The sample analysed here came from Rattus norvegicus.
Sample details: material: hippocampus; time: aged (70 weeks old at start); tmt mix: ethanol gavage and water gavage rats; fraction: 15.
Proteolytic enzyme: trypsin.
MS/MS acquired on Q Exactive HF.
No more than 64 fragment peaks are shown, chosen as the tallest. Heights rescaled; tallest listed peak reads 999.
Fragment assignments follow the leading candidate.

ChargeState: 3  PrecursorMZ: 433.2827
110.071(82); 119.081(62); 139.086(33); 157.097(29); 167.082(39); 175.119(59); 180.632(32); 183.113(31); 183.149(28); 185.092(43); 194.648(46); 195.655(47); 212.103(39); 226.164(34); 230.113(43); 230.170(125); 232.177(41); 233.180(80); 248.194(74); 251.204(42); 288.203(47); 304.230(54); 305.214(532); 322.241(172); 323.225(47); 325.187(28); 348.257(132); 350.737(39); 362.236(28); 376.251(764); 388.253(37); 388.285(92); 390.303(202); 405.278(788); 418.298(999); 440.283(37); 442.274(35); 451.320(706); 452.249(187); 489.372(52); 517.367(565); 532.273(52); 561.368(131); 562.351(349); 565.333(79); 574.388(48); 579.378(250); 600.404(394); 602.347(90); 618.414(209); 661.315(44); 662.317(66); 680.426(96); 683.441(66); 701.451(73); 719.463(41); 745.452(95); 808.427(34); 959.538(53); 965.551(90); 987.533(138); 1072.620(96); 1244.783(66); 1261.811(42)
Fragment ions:
- y1 +K(+304.21), 451.32
- y1^2, 226.16
- y3 +AG, 579.38
- y4 +T, 680.43
- b1 +(+304.21)-I, 418.30
- b3 +LS, 618.41
- b4 +T, 719.46
- y3-18, 561.37
- y3-17, 562.35
- b3-18, 600.40
- b4-18, 701.45
- a1, 390.30
- internal TAG-18, 212.10
- internal TAG, 230.11
- cleaved tag, 305.21
First choice: (+304.21)-ILSTAGK(+304.21) (75%)
Precursor neutral mass: 1296.826 Da